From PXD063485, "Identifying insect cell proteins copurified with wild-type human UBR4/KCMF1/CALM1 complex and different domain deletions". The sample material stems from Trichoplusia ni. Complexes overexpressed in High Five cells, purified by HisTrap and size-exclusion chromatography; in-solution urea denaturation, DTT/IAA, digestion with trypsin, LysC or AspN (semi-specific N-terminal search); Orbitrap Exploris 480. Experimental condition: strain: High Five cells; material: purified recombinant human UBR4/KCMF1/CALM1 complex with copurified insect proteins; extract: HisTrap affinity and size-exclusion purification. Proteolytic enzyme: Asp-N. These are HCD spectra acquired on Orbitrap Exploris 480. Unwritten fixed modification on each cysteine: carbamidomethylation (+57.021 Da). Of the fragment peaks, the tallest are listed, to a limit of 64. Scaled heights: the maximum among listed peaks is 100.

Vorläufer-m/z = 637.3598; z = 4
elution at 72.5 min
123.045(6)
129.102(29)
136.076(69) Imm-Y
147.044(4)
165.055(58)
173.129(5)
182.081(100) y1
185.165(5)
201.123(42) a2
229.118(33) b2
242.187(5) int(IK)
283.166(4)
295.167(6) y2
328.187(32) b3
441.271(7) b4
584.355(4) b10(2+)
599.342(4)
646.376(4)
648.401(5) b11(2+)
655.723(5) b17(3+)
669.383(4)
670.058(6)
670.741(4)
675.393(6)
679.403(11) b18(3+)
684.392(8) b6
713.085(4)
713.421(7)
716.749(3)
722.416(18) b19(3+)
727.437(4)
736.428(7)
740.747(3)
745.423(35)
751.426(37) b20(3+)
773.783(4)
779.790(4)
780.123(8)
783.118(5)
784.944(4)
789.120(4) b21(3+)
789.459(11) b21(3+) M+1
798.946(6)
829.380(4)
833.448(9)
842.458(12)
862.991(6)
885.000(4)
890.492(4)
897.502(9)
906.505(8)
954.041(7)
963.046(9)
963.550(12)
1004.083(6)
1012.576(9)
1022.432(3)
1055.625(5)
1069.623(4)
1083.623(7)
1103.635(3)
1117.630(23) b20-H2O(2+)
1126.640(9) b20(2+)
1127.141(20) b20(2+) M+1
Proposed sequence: DIVIKN[Deamidated]LEKIKKPRSSNAESLY (95%)
PTMs: deamidation on N6; Formula: C113H192N30O36; Theoretical neutral mass: 2545.4116 Da; Precursor mass error: -0.6 ppm; Backbone bonds with an ion: 11 of 21; From protein: Proteasome activator complex subunit 3 isoform X1 (LOC113498463, A0A7E5W0X8); Observed mass: 2545.410 Da; Order taken from the database: D1-I2, K5-N6, L7-I10, K12-N17